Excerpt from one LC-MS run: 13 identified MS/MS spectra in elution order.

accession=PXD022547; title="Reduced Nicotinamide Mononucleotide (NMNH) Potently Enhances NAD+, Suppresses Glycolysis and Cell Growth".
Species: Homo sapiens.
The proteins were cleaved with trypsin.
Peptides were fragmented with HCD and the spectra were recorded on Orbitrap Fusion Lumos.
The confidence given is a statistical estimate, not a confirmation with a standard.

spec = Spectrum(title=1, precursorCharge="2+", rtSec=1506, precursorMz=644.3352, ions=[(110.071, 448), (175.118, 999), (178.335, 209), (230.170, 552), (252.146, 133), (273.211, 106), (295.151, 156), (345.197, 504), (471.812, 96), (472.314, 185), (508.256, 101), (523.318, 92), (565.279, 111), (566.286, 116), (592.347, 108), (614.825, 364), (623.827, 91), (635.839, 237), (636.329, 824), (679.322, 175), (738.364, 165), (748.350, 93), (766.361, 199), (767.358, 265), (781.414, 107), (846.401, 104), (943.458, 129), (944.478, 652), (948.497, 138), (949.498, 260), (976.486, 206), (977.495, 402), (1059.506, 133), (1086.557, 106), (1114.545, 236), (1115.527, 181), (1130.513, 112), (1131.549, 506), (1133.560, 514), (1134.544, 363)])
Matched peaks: y1 +R at 175.118, y8 at 943.458, b1 +(+229.16)-D at 345.197, b2 +Y at 508.256, b3 +G at 565.279, b4 +N at 679.322, b5 +S at 766.361, b7 +PL at 976.486, y2-NH3 at 295.151, b5-H2O at 748.350, a5 at 738.364, a7 at 948.497, immonium H at 110.071, tag ion at 230.170
Best hit: (+229.16)-DYGNSPLHR 0.99
Formula: C53[13C]4H87N16[15N]O17; Cleavages seen: 7 of 8; Measured neutral mass: 1286.656 Da

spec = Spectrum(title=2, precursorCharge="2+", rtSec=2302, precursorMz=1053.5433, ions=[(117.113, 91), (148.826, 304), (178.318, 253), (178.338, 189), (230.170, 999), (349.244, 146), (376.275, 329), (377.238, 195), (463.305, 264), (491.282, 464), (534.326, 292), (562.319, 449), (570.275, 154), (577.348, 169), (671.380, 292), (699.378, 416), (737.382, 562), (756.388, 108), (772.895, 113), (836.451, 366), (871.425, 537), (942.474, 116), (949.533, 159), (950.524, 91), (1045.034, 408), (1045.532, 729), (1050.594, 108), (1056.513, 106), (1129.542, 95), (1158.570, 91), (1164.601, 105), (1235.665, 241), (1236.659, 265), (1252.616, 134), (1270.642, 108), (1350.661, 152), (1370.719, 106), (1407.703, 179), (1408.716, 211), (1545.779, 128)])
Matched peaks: y1 +K(+229.16) at 376.275, y2 +S at 463.305, y3 +N at 577.348, y4 +C(+57.02) at 737.382, y5 +V at 836.451, y6 +I at 949.533, y7 +T at 1050.594, y9 +AN at 1235.665, y11 +GD at 1407.703, y12^2 +H at 772.895, b1 +(+229.16)-F at 377.238, b2 +N at 491.282, b3 +A at 562.319, b4 +H at 699.378, b5 +G at 756.388, b6 +D at 871.425, b7 +A at 942.474, b8 +N at 1056.513, b10 +TI at 1270.642, b9-H2O^2 at 570.275, b10-H2O at 1252.616, a1 at 349.244, a3 at 534.326, a4 at 671.380, p-NH3^2 at 1045.034, tag ion at 230.170, p-NH3^2 isotope at 1045.532, y9 isotope at 1236.659, y11 isotope at 1408.716
Best hit: (+229.16)-FNAHGDANTIVC(+57.02)NSK(+229.16) 0.99
Formula: C84[13C]8H146N24[15N]2O28S; Cleavages seen: 14 of 14; Measured neutral mass: 2105.072 Da

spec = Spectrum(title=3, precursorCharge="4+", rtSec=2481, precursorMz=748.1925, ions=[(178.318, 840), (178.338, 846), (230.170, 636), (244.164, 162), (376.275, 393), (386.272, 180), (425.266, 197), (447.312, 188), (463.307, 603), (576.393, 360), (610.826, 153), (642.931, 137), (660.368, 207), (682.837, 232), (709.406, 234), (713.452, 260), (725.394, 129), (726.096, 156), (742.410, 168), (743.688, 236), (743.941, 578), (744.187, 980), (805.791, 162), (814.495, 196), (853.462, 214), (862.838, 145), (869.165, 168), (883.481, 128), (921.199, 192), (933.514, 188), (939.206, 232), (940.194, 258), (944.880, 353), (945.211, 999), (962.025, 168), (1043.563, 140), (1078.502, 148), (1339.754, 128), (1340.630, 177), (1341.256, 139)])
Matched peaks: y1 +K(+229.16) at 376.275, y2 +S at 463.307, y3 +I at 576.393, y4 +H at 713.452, y5 +T at 814.495, y7^2 +LK(+229.16) at 642.931, b1 +(+229.16)-R at 386.272, b10^2 at 853.462, b12^3 +LK(+229.16) at 726.096, p-H2O^4 at 743.688, p-NH3^4 at 743.941, tag ion at 230.170, p-NH3^4 isotope at 744.187
Best hit: (+229.16)-RPK(+229.16)VEYSEEELK(+229.16)THISK(+229.16) 0.90
Formula: C123[13C]16H229N29[15N]4O38; Cleavages seen: 7 of 16; Measured neutral mass: 2988.741 Da

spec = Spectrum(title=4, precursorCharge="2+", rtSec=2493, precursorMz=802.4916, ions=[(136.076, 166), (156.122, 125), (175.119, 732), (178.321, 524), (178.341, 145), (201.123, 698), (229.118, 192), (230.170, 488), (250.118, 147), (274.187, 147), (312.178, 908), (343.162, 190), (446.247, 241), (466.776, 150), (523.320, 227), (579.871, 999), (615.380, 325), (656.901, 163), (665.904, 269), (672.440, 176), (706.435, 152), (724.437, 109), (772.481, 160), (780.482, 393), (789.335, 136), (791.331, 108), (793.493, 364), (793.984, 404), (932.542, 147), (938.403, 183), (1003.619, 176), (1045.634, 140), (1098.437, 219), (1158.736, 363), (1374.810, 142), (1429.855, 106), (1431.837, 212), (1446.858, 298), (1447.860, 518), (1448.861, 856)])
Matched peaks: y1 +R at 175.119, y2 +V at 274.187, y6 at 672.440, b2 +(+229.16)-TD at 446.247, b4 +K(+229.16)E at 932.542, b5 +L at 1045.634, b5^2 at 523.320, b6 +I at 1158.736, b6^2 at 579.871, b7^2 +A at 615.380, b8^2 +T at 665.904, b9 +V at 1429.855, b8-H2O^2 at 656.901, b9-H2O^2 at 706.435, p-H2O^2 at 793.493, p-NH3^2 at 793.984, int(TV) at 201.123, tag ion at 230.170
Best hit: (+229.16)-TDK(+229.16)ELIATVR 0.99
Formula: C65[13C]8H128N16[15N]2O21; Cleavages seen: 7 of 9; Measured neutral mass: 1602.969 Da

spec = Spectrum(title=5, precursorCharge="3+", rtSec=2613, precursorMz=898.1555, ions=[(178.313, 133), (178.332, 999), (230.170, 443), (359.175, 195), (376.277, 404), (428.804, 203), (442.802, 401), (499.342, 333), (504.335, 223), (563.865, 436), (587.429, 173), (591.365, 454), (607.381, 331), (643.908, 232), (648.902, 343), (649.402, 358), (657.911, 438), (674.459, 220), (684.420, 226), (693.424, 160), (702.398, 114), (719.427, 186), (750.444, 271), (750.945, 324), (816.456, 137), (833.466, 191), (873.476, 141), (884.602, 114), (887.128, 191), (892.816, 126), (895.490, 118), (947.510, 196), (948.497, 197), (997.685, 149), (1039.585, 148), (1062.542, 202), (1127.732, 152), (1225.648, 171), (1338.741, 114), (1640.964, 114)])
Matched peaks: y1 +K(+229.16) at 376.277, y2 +Q at 504.335, y3 +S at 591.365, y4 +Q at 719.427, y5 +N at 833.466, y6 +N at 947.510, y7 +D at 1062.542, b1 +(+229.16)-K(+229.16) at 587.429, b2 +S at 674.459, b4 +PL at 884.602, b4^2 at 442.802, b5 +I at 997.685, b5^2 at 499.342, b6^2 +E at 563.865, b7^2 +S at 607.381, b8^2 +T at 657.911, b9^2 +A at 693.424, b10^2 +N at 750.444, b12^2 +MD at 873.476, y4-NH3 at 702.398, b8-H2O^2 at 648.902, b9-H2O^2 at 684.420, tag ion at 230.170, b8-H2O^2 isotope at 649.402, b10^2 isotope at 750.945
Best hit: (+229.16)-K(+229.16)SPLIESTANMDNNQSQK(+229.16) 0.99
Formula: C105[13C]12H197N28[15N]3O38S; Cleavages seen: 16 of 17; Measured neutral mass: 2691.445 Da

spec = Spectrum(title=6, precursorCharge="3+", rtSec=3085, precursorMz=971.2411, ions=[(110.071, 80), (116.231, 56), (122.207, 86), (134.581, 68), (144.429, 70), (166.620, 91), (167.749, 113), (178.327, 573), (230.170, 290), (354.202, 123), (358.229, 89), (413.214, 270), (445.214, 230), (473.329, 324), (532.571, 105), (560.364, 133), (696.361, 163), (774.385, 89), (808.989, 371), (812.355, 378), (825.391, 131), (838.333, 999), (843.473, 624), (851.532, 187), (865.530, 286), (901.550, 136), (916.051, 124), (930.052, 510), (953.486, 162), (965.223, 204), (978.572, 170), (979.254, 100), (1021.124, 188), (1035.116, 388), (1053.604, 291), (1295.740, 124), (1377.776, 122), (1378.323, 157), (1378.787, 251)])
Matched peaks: y2 +PK(+229.16) at 473.329, y3 +S at 560.364, y6 +PGE at 843.473, y8 +PI at 1053.604, y10 +IE at 1295.740, b4 at 901.550, b8^2 at 808.989, b9^2 +I at 865.530, b10^2 +E at 930.052, b11^2 +P at 978.572, b12^2 +I at 1035.116, p-H2O^3 at 965.223, tag ion at 230.170
Best hit: (+229.16)-K(+229.16)GQEVC(+57.02)VK(+229.16)IEPIPGESPK(+229.16) 0.90
Formula: C119[13C]16H227N27[15N]4O36S; Cleavages seen: 8 of 17; Measured neutral mass: 2910.701 Da

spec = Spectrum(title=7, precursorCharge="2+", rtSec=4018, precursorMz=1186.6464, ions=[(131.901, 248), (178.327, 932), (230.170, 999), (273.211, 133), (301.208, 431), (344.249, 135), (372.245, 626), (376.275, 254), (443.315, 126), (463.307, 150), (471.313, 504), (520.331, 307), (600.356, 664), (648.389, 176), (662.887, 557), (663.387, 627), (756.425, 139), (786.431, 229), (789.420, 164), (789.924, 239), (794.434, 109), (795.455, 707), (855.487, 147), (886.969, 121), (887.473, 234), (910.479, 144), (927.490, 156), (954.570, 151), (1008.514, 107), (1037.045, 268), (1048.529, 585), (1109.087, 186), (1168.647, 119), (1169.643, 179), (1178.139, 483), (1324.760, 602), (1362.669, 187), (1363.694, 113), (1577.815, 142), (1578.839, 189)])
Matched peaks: y1 +K(+229.16) at 376.275, y2 +S at 463.307, y3 +G at 520.331, y4 +Q at 648.389, y5 +F at 795.455, y6 +D at 910.479, y8 +GK(+229.16) at 1324.760, y8^2 at 662.887, y11^2 +WFD at 886.969, b1 +(+229.16)-A at 301.208, b2 +A at 372.245, b3 +V at 471.313, b4 +E at 600.356, b5 +W at 786.431, b7 +FD at 1048.529, b10^2 +GK(+229.16)D at 789.420, a1 at 273.211, a2 at 344.249, a3 at 443.315, p-NH3^2 at 1178.139, tag ion at 230.170, y8^2 isotope at 663.387, b10^2 isotope at 789.924, y11^2 isotope at 887.473
Best hit: (+229.16)-AAVEWFDGK(+229.16)DFQGSK(+229.16) 0.99
Formula: C101[13C]12H169N22[15N]3O30; Cleavages seen: 12 of 14; Measured neutral mass: 2371.278 Da

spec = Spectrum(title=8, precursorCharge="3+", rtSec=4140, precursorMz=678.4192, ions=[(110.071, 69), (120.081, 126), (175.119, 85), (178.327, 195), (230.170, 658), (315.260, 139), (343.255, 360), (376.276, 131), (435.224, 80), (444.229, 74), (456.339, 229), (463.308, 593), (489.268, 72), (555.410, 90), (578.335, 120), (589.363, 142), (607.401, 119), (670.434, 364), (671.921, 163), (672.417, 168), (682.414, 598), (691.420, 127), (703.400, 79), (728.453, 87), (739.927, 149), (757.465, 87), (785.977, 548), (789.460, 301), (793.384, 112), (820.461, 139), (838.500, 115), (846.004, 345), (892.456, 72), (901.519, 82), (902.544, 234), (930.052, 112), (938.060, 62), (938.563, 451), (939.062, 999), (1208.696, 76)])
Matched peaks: y1 +K(+229.16) at 376.276, y2 +S at 463.308, y3 +D at 578.335, y4 +L at 691.420, y5 +E at 820.461, y6^2 +K(+229.16) at 589.363, y8^2 +SV at 682.414, y9^2 +D at 739.927, y10^2 +V at 789.460, y11^2 +I at 846.004, b1 +(+229.16)-L at 343.255, b2 +I at 456.339, b3 +V at 555.410, b4 +D at 670.434, b5 +S at 757.465, b7^2 +VK(+229.16) at 607.401, b8^2 +E at 671.921, b10^2 +LD at 785.977, a1 at 315.260, p-H2O^3 at 672.417, tag ion at 230.170
Best hit: (+229.16)-LIVDSVK(+229.16)ELDSK(+229.16) 0.99
Formula: C83[13C]12H164N17[15N]3O27; Cleavages seen: 11 of 11; Measured neutral mass: 2032.236 Da

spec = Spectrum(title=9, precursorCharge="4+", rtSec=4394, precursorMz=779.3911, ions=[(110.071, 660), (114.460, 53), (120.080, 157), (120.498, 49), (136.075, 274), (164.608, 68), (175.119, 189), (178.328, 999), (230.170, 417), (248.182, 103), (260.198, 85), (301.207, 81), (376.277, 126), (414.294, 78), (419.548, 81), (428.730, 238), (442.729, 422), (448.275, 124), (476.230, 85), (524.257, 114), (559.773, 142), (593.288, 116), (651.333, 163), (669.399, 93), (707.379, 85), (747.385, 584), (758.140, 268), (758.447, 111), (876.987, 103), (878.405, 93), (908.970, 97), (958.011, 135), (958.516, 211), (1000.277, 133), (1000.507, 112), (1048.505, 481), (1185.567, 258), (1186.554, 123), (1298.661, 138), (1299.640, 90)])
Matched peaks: y1 +R at 175.119, y7 at 878.405, y9 +GL at 1048.505, y10 +H at 1185.567, y10^2 at 593.288, y11 +L at 1298.661, b1 +(+229.16)-A at 301.207, b2 +F at 448.275, b5 +PSD at 747.385, b6^2 +H at 442.729, b7^2 +Y at 524.257, b8^2 +A at 559.773, b14^2 at 908.970, immonium H at 110.071, immonium F at 120.080, immonium Y at 136.075, tag ion at 230.170
Best hit: (+229.16)-AFPSDHYAIESQLQLHGLNIEESMR 0.90
Formula: C134[13C]4H213N36[15N]O43S; Cleavages seen: 11 of 24; Measured neutral mass: 3113.535 Da

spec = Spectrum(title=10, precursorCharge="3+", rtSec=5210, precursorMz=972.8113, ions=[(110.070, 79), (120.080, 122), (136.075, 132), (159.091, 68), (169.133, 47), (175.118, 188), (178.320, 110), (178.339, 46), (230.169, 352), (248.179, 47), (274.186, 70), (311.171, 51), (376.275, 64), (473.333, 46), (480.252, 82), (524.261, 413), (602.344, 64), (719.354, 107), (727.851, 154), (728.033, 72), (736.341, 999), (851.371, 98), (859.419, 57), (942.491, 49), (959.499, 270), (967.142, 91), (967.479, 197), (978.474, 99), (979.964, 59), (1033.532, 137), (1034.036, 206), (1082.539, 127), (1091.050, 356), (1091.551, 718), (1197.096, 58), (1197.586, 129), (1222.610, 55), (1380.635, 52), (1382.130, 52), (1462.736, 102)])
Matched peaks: y1 +R at 175.118, y3 +YW at 524.261, y5 +PD at 736.341, y6 +D at 851.371, y9^2 +K(+229.16)MD at 727.851, b3 +(+229.16)-TRD at 602.344, b6 +ELD at 959.499, b6^2 at 480.252, b10 at 1462.736, b13^2 +K(+229.16)MD at 1033.532, b14^2 +D at 1091.050, b16^2 +PD at 1197.096, b14-NH3^2 at 1082.539, p-NH3^3 at 967.142, int(DK(+229.16)MD) at 719.354, immonium F at 120.080, immonium Y at 136.075, immonium W at 159.091, tag ion at 230.169, p-NH3^3 isotope at 967.479, b13^2 isotope at 1034.036, b14^2 isotope at 1091.551
Best hit: (+229.16)-TRDELDQFLDK(+229.16)MDDPDYWR 0.90
Formula: C123[13C]8H196N30[15N]2O41S; Cleavages seen: 7 of 18; Measured neutral mass: 2915.412 Da

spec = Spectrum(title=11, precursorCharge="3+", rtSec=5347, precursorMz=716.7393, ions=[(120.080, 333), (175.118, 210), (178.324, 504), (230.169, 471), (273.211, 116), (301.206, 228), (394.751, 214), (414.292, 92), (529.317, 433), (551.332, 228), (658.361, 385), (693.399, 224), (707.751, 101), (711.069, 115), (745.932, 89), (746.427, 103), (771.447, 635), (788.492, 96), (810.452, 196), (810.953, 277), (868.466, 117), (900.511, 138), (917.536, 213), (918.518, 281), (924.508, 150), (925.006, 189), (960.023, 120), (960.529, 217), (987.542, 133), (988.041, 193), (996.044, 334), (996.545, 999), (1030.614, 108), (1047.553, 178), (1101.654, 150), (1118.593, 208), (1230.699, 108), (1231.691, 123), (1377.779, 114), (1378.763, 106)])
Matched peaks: y1 +R at 175.118, y4 +QK(+229.16)Q at 788.492, y4^2 at 394.751, y5 +E at 917.536, y6 +I at 1030.614, y7 +A at 1101.654, y7^2 at 551.332, y8 +E at 1230.699, y9 +F at 1377.779, y10^2 +L at 745.932, y11^2 +E at 810.452, y13^2 +LD at 924.508, b1 +(+229.16)-A at 301.206, b2 +L at 414.292, b3 +D at 529.317, b4 +E at 658.361, b5 +L at 771.447, b6 +F at 918.518, b7 +E at 1047.553, b8 +A at 1118.593, b9 +I at 1231.691, b13^2 at 987.542, b6-H2O at 900.511, a1 at 273.211, p-NH3^3 at 711.069, immonium F at 120.080, tag ion at 230.169, y10^2 isotope at 746.427, y11^2 isotope at 810.953, y13^2 isotope at 925.006, b13^2 isotope at 988.041
Best hit: (+229.16)-ALDELFEAIEQK(+229.16)QR 0.99
Formula: C90[13C]8H160N22[15N]2O29; Cleavages seen: 11 of 13; Measured neutral mass: 2147.196 Da

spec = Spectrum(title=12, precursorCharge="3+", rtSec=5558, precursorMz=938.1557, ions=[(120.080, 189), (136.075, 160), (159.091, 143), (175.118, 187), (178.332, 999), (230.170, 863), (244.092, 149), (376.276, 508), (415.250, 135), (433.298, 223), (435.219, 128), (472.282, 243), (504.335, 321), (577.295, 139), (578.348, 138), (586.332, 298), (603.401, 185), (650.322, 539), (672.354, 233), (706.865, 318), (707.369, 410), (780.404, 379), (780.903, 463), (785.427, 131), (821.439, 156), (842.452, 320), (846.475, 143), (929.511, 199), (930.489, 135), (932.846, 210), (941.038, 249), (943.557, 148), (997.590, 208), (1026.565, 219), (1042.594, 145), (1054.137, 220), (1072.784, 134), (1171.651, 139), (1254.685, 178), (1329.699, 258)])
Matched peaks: y1 +K(+229.16) at 376.276, y2 +G at 433.298, y3 +A at 504.335, y4 +V at 603.401, y6 +NE at 846.475, b6^2 at 435.219, b10^2 at 650.322, b11^2 +L at 706.865, b12^2 +F at 780.404, b9-NH3^2 at 577.295, immonium F at 120.080, immonium Y at 136.075, tag ion at 230.170, b11^2 isotope at 707.369, b12^2 isotope at 780.903
Best hit: (+229.16)-DGTTHQTSLELFMYLNEVAGK(+229.16) 0.90
Formula: C119[13C]8H200N28[15N]2O39S; Cleavages seen: 9 of 20; Measured neutral mass: 2811.445 Da
Another precursor seems to contribute: (+229.16)-ANQELGLALDSWDLDFYTK(+229.16)R [z=3] - y1 at 175.118, b2 at 415.250, b4 at 672.354, b6 at 842.452, y5 at 943.557, b10 at 1254.685

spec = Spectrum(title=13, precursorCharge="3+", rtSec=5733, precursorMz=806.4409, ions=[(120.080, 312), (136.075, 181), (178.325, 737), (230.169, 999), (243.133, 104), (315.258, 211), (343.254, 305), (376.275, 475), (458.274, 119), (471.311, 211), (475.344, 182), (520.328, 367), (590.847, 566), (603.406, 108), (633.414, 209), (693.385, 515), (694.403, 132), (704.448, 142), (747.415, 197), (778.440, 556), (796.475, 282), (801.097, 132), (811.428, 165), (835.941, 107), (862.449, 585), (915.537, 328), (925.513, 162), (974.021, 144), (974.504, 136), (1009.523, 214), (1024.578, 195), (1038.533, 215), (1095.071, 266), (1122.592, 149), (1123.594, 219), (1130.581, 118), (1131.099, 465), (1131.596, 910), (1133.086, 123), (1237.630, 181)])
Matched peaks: y1 +K(+229.16) at 376.275, y3 +GS at 520.328, y4 +L at 633.414, y5 +Y at 796.475, y6 +E at 925.513, y7 +V at 1024.578, y8^2 +R at 590.847, y11^2 +FID at 778.440, y12^2 +D at 835.941, y14^2 +FE at 974.021, b1 +(+229.16)-L at 343.254, b2 +Q at 471.311, b4 +FE at 747.415, b5 +D at 862.449, b6 +F at 1009.523, b7 +I at 1122.592, b8 +D at 1237.630, b11^2 +RVE at 811.428, a1 at 315.258, immonium F at 120.080, immonium Y at 136.075, tag ion at 230.169
Best hit: (+229.16)-LQFEDFIDRVEYLGSK(+229.16) 0.99
Formula: C106[13C]8H175N23[15N]2O32; Cleavages seen: 13 of 15; Measured neutral mass: 2416.301 Da